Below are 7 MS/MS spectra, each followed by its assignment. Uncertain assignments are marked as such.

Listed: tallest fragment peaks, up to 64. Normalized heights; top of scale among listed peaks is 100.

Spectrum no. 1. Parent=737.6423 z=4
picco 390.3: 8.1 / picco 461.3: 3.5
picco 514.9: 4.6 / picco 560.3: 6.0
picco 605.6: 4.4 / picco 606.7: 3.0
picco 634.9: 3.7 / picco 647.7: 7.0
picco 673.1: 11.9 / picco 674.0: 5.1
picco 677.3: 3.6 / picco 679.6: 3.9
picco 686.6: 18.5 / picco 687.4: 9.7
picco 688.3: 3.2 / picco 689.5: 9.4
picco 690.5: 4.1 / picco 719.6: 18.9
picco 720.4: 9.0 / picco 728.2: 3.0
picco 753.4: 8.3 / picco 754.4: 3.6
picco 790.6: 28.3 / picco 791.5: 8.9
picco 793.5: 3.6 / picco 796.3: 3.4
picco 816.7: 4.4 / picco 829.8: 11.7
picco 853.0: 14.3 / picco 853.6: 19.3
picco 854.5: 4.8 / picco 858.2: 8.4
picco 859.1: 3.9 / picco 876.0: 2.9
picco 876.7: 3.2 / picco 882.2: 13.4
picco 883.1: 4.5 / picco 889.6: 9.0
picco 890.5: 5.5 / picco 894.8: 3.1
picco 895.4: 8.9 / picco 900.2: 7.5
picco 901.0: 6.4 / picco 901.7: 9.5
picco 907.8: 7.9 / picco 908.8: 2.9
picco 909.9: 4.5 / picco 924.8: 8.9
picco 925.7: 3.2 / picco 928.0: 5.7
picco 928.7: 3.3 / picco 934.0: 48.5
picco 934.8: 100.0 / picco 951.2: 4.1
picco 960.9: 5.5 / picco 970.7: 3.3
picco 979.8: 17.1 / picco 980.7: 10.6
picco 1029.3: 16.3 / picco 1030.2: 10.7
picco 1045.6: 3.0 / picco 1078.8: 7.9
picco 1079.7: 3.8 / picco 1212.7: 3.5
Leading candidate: GGYQDKPKLPFIPGSEVSGVVTEVASGVK via the M+2 peak
How sure: almost certain, 99%
Runners-up: none
Labelled peaks:
390.3	y4
461.3	y5
560.3	y6
673.1	b12^2
686.6	b20^3
689.5	y7
690.5	y7+i
719.6	b21^3
753.4	y16^2 or b22^3
790.6	y8
791.5	y8+i
853.0	b25^3
858.2	b16^2 or y18^2
882.2	b26^3
889.6	y9
890.5	y9+i
907.8	b17^2
934.0	b28^3
951.2	b18^2
979.8	b19^2
1029.3	b20^2
1045.6	y11
1078.8	b21^2

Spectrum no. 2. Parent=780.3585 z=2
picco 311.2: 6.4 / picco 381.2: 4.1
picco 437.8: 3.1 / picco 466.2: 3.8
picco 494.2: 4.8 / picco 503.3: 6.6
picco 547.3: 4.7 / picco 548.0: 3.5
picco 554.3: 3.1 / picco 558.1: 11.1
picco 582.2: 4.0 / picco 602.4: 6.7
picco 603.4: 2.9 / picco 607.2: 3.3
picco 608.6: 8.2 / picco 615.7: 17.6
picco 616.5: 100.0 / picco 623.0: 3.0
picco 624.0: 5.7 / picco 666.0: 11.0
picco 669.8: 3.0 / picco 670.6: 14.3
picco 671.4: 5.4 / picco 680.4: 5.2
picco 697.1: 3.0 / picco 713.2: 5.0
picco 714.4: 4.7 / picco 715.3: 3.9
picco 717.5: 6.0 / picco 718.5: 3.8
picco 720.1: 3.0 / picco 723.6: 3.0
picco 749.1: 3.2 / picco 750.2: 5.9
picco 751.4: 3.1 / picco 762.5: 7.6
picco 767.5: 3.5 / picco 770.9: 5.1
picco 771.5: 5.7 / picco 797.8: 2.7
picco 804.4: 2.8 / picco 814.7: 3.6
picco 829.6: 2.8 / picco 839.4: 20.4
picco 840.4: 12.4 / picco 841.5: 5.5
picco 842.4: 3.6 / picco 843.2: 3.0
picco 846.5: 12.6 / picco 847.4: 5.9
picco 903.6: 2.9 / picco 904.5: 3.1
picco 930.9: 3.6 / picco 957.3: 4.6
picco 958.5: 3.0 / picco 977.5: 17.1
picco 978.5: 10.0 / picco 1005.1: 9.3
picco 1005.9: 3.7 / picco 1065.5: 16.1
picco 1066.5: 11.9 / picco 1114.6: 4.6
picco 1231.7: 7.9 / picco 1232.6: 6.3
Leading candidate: LDDTHMEDVTQVR via the M+1 peak
How sure: almost certain, 99%
Runners-up: none
Labelled peaks:
503.3	y4
554.3	a5
558.1	y9^2
582.2	b5
602.4	y5
603.4	y5+i
608.6	y10^2
666.0	y11^2
713.2	b6
717.5	y6
842.4	b7
846.5	y7
847.4	y7+i
957.3	b8
958.5	b8+i
977.5	y8
978.5	y8+i
1114.6	y9

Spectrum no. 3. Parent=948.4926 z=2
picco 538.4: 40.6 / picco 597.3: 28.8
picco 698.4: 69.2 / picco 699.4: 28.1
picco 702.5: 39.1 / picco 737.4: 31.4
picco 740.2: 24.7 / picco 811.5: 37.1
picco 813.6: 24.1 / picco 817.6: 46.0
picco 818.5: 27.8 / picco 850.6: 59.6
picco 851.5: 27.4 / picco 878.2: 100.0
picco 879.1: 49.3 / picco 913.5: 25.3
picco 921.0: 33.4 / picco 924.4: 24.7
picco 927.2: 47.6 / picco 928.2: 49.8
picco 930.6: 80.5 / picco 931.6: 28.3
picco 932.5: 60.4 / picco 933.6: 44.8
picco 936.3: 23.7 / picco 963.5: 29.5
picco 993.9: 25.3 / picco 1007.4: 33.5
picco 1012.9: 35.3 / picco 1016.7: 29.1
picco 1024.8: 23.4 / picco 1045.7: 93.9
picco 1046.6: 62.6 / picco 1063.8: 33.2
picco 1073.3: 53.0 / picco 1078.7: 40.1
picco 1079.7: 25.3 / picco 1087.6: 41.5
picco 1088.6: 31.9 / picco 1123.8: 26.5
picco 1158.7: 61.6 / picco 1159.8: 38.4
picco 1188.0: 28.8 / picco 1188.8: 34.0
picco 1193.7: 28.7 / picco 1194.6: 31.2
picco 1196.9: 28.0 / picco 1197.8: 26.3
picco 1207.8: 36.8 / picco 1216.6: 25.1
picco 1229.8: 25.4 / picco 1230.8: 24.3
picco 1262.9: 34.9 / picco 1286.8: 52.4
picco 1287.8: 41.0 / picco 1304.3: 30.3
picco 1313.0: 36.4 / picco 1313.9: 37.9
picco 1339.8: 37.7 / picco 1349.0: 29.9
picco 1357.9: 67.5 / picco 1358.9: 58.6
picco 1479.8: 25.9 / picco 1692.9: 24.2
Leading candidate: KFFDAGAILDDIQSAVGK via the M+1 peak
How sure: highly likely, 90%
Runners-up: none
Labelled peaks:
538.4	b4
597.3	b11^2
702.5	y7
737.4	b7
817.6	y8
818.5	y8+i
850.6	b8
851.5	b8+i
932.5	y9
933.6	y9+i
963.5	b9
1045.7	y10
1046.6	y10+i
1078.7	b10
1079.7	b10+i
1158.7	y11
1159.8	y11+i
1193.7	b11
1229.8	y12
1230.8	y12+i
1286.8	y13
1287.8	y13+i
1357.9	y14
1358.9	y14+i

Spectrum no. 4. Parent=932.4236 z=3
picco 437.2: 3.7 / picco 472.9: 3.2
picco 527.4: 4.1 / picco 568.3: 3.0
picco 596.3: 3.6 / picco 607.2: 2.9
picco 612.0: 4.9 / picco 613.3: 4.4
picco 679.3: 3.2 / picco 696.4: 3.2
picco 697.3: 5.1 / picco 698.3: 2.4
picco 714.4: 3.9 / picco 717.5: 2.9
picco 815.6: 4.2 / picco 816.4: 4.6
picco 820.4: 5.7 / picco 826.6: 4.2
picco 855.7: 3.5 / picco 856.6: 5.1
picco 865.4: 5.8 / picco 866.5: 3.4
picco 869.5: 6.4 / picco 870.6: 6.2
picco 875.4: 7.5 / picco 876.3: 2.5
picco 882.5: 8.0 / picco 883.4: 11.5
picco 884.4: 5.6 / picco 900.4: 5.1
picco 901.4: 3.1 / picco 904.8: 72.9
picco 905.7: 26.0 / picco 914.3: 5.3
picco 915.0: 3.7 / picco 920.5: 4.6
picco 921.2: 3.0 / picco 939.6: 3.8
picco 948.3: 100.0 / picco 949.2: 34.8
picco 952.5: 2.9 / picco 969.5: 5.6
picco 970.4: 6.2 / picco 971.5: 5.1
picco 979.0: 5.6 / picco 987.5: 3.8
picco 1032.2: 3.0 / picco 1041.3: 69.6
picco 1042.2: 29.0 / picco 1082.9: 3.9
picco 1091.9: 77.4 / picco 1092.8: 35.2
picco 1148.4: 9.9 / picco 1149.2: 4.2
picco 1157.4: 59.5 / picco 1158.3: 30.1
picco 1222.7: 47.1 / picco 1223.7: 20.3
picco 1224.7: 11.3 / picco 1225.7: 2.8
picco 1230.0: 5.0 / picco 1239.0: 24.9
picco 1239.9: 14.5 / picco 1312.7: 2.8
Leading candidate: GNFYMTWSPGQTYWMPHN[Deamidated]RPAPR
How sure: about even, 60%
Runners-up: GNFYMTWSPGQ[Deamidated]TYWMPHNRPAPR, less likely, 20%; GNFYMTWSPGQTYWMPHNRPAPR via the M+1 peak, less likely, 5%
Labelled peaks (first sequence):
613.3	b5
714.4	b6
856.6	y14^2
883.4	b7-NH3
884.4	b7-NH3+i
900.4	b7
901.4	b7+i
904.8	y15^2
948.3	y16^2
969.5	b8-H2O
970.4	b8-NH3
987.5	b8
1041.3	y17^2
1091.9	y18^2
1148.4	y19-H2O^2
1157.4	y19^2
1239.0	y20^2
1312.7	y21^2

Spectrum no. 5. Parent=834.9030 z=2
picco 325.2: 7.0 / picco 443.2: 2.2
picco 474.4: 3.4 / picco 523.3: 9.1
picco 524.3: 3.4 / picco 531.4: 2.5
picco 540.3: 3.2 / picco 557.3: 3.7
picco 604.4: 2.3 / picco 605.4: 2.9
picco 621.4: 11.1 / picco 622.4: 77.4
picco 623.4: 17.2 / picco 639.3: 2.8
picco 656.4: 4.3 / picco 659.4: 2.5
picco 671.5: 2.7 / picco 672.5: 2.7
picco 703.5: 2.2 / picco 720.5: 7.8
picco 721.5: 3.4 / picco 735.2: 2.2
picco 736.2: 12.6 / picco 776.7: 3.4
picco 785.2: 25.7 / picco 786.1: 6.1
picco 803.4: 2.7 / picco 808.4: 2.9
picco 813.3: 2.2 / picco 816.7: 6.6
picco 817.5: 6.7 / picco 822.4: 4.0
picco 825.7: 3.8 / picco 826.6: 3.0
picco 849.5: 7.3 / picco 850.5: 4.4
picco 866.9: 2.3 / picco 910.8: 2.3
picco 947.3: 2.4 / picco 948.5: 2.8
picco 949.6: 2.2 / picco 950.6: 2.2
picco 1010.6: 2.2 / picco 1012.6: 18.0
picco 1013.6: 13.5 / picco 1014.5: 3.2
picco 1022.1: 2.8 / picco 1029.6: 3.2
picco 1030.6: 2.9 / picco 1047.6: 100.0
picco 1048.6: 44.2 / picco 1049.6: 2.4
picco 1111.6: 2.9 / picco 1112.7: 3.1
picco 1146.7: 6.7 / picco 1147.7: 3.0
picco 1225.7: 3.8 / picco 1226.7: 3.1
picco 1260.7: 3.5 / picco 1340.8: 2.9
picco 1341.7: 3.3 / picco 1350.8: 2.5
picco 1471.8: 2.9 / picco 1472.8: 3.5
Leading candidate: VPMDNVYEVFTTPR via the M+1 peak
How sure: almost certain, 99%
Runners-up: none
Labelled peaks:
443.2	b4
474.4	y4
540.3	b5-NH3
557.3	b5
621.4	y5
639.3	b6-NH3
656.4	b6
703.5	y6-NH3
720.5	y6
721.5	y6+i
736.2	y12^2
785.2	y13^2
849.5	y7
850.5	y7+i
948.5	b8
1012.6	y8
1013.6	y8+i
1029.6	b9-H2O
1047.6	b9
1048.6	b9+i
1111.6	y9
1225.7	y10
1226.7	y10+i
1340.8	y11
1471.8	y12

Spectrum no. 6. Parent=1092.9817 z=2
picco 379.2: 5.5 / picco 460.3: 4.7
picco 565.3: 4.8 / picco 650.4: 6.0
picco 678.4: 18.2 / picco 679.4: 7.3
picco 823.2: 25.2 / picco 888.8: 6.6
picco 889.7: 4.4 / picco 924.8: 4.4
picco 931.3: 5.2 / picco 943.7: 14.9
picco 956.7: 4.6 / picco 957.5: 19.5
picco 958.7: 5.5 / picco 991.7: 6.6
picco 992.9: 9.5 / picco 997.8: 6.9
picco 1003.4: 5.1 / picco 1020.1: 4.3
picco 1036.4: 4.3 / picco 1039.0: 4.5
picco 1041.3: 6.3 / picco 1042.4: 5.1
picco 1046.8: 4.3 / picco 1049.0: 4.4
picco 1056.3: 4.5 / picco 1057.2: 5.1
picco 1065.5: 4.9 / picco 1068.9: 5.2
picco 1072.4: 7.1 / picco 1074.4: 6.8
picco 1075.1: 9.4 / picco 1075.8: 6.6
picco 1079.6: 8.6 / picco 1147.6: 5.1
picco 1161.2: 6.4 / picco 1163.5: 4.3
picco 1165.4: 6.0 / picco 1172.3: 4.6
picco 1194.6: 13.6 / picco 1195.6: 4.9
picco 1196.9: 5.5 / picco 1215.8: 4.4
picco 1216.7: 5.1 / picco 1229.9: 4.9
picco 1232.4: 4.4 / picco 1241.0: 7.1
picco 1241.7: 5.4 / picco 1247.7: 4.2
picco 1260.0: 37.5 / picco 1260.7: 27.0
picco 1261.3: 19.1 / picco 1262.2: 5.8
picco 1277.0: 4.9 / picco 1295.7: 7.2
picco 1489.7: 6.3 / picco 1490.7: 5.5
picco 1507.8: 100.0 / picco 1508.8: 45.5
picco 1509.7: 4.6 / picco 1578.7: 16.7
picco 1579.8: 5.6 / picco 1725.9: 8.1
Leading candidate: IWC[Carbamidomethyl]FAPDTN[Deamidated]GANMMIDVTK
How sure: highly likely, 95%
Runners-up: none
Labelled peaks:
460.3	b3
650.4	a5
678.4	b5
679.4	b5+i
943.7	y17^2
1079.6	y10
1163.5	b10
1194.6	y11
1195.6	y11+i
1216.7	b11-H2O
1295.7	y12
1489.7	y14-H2O
1507.8	y14
1508.8	y14+i
1578.7	y15
1579.8	y15+i
1725.9	y16

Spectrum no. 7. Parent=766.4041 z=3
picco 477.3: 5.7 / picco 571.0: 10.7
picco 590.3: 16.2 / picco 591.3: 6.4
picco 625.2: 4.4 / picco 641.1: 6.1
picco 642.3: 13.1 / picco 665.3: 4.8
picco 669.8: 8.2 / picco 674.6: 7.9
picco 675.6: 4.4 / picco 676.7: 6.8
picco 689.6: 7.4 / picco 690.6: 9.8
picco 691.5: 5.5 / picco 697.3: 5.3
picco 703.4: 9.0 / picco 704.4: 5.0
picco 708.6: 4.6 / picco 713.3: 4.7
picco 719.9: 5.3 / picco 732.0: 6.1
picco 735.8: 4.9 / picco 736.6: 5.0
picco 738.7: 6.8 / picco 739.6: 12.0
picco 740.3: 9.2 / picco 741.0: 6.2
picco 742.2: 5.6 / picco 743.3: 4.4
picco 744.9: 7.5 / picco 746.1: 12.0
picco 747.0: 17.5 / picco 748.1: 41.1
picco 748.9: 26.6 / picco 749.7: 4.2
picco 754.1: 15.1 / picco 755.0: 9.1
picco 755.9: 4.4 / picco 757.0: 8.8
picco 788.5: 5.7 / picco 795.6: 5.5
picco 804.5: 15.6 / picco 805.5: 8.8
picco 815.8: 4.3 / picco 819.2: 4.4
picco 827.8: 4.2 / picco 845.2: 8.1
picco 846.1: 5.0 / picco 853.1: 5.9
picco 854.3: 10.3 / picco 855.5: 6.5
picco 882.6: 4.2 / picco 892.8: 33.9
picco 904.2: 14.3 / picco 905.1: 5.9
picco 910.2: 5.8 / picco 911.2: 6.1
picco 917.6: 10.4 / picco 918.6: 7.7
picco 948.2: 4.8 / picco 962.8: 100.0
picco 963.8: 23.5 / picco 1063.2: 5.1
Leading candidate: FKDVEAEVYNALLTLINDTK via the M+1 peak
How sure: highly likely, 90%
Runners-up: none
Labelled peaks:
477.3	y4
590.3	y5
703.4	y6
704.4	y6+i
739.6	y13^2
747.0	b13^2
804.5	y7
805.5	y7+i
845.2	b15-H2O^2
854.3	b15^2
904.2	y16^2
917.6	y8

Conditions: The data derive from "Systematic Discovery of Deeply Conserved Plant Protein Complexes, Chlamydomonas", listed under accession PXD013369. This one is from Chlamydomonas reinhardtii. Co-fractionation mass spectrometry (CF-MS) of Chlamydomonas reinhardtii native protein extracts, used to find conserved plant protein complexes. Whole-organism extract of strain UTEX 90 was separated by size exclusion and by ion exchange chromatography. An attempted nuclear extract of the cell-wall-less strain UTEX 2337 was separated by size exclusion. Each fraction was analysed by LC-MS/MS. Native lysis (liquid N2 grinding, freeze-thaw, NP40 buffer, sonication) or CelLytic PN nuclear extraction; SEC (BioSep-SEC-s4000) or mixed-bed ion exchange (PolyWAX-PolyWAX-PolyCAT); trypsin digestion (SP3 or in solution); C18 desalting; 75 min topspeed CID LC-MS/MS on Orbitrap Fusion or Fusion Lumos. Recorded for this sample: run type: fraction series; strain: UTEX 2337 (cell wall-less); material: whole cells; extract: nuclear extract (CelLytic PN kit); method: size exclusion fractionation (BioSep-SEC-s4000), Orbitrap Fusion; fraction: 34. Digestion enzyme: trypsin. Low-resolution MS/MS; allow 0.5 m/z on fragment masses.